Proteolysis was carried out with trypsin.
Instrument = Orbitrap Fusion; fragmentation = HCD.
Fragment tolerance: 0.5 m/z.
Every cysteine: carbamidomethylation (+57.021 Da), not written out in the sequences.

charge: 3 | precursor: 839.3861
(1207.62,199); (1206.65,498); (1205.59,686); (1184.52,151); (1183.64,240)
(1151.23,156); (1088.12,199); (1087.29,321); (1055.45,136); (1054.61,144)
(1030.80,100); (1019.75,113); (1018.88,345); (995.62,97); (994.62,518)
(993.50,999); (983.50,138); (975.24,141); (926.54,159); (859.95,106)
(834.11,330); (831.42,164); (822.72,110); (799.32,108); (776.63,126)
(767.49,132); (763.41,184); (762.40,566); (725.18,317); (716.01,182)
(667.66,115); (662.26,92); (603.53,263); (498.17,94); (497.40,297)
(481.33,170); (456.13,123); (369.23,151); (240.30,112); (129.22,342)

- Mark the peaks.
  {"y3": 369.23, "y4": 456.13, "b4": 481.33, "y9^2": 497.40, "y11^2": 603.53, "y12^2": 667.66, "y20^3": 725.18, "b14^2": 762.40, "y7 or y14^2": 767.49, "y16^2": 859.95, "b8": 926.54, "y18^2": 975.24, "b9": 983.50, "y9": 993.50, "y9+i": 994.62, "y19^2": 1018.88, "b10": 1054.61, "y20^2": 1087.29, "y21^2": 1151.23, "b11": 1183.64, "b11+i": 1184.52, "y11": 1205.59, "y11+i": 1206.65}

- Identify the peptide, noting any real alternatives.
  * SQQHSETQGAEKPDPESSHSPPR (confident)

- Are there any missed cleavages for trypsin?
  None were missed.

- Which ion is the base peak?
  The annotation at m/z 993.50 is y9, which stands for the last 9 residues (PESSHSPPR), charge 1+.